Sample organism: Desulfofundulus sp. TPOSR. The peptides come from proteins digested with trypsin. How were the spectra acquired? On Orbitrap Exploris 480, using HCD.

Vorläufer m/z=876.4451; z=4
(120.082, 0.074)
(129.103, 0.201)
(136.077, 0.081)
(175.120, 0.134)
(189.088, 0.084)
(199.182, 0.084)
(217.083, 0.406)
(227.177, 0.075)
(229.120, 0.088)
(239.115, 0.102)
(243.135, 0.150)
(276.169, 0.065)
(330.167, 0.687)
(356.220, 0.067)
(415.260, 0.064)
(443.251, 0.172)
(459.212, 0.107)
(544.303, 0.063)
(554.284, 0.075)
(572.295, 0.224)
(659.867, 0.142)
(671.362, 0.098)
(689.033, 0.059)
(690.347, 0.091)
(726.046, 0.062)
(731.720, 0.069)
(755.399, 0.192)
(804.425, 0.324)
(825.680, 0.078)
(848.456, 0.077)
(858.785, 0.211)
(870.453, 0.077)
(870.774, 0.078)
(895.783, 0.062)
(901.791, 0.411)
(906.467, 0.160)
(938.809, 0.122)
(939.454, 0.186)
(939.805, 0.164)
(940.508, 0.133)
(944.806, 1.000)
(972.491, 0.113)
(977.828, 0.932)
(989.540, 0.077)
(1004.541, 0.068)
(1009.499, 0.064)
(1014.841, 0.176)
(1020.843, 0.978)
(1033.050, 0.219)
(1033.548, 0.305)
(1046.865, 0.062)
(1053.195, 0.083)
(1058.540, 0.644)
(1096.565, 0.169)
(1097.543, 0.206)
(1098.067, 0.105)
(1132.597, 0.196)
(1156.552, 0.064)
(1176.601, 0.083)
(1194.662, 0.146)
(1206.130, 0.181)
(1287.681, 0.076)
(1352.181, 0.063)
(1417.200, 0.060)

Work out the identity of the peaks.
y1 +R 175.120, y11²⁺ 659.867, y14²⁺ +SAM 804.425, y17²⁺ +KGS 940.508, y18²⁺ +Q 1004.541, y19²⁺ +G 1033.050, y19³⁺ 689.033, y20³⁺ +Q 731.720, y21²⁺ +A 1132.597, y21³⁺ 755.399, y22²⁺ +F 1206.130, y23²⁺ +Y 1287.681, y23³⁺ 858.785, y25³⁺ +EE 944.806, y26³⁺ +V 977.828, y27³⁺ +E 1020.843, y28³⁺ +L 1058.540, b2 +TD 217.083, b3 +I 330.167, b4 +L 443.251, b5 +E 572.295, b6 +V 671.362, b24²⁺ 1352.181, b24³⁺ 901.791, b25³⁺ +N 939.805, b5-H2O 554.284, b17-H2O²⁺ 939.454, a2 189.088, a4 415.260, a5 544.303, int IL-CO 199.182, int IL 227.177, int DI 229.120, int LE 243.135, int ILE 356.220, immonium F 120.082, immonium Y 136.077, y19²⁺ isotope 1033.548

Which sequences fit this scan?
TDILEVEEYFAQGQKGSSAMPHKRNPITAER, 99%